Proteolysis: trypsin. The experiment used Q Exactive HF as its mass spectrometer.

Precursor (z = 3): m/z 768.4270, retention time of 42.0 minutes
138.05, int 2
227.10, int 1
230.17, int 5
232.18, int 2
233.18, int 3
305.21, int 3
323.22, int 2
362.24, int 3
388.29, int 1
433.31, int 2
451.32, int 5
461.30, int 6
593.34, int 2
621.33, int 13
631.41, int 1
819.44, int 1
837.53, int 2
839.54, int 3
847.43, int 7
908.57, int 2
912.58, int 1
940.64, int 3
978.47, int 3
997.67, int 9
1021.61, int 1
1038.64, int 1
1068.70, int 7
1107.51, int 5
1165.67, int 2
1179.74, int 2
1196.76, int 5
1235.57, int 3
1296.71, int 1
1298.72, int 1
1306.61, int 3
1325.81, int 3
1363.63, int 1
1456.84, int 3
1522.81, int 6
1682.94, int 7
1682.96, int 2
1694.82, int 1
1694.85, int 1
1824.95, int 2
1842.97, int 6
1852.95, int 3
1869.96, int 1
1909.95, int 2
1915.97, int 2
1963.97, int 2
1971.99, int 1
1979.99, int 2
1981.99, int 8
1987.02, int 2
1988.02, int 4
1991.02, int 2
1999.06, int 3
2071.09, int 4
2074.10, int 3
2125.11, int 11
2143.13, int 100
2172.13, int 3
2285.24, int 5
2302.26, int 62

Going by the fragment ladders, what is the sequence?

Precursor m/z 768.4270 at 3+ works out to 2302.259 Da neutral mass.

y ions: C-terminus first, starting mass water plus a proton (19.018):
y1 451.32: +432.30 = K(+304.21)
y3 940.64: +489.32 = a gap that could be G + K(+304.21)
y4 997.67: +57.03 = G
y5 1068.70: +71.03 = A
y6 1196.76: +128.06 = Q
y7 1325.81: +129.05 = E
y8 1456.84: +131.03 = M
y10 1682.94: +226.10 = a gap that could be E + P
y11 1842.97: +160.03 = C(+57.02)
From the final y ion to the whole peptide (MH+): 460.30 = a gap that could be R, or G + V, after taking off the terminal +304.21

From the N-terminus, the b series, with one proton (1.007) as its origin:
b1 362.24: +361.23 = G with the terminal +304.21
b2 461.30: +99.06 = V
b3 621.33: +160.03 = C(+57.02)
b5 847.43: +226.10 = a gap that could be E + P
b6 978.47: +131.04 = M
b7 1107.51: +129.04 = E
b8 1235.57: +128.06 = Q
b9 1306.61: +71.04 = A
b10 1363.63: +57.02 = G
b12 1852.95: +489.32 = a gap that could be G + K(+304.21)
Taking water and the last b ion from MH+ leaves 432.31 = K(+304.21)

Combined: (tmtpro)-GVC(cam)[226.10 Da]MEQAG[489.32 Da]K(tmtpro). These steps give only the mass of each gap.

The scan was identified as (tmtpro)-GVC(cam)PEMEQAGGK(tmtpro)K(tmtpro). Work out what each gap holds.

PE weighs 226.095, for the gap of 226.10.
GK(tmtpro) weighs 489.324, for the gap of 489.32.
Whole peptide: calculated 2302.260 Da, measured 2302.259.

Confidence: near certain
Ion assignments:
451.32 y1
940.64 y3
997.67 y4
1068.70 y5
1196.76 y6
1325.81 y7
1456.84 y8
1682.94 y10
1842.97 y11
362.24 b1
461.30 b2
621.33 b3
847.43 b5
978.47 b6
1107.51 b7
1235.57 b8
1306.61 b9
1363.63 b10
1852.95 b12
1179.74 y6-17
1824.95 y11-18
433.31 a2
593.34 a3
819.44 a5
305.21 whole tag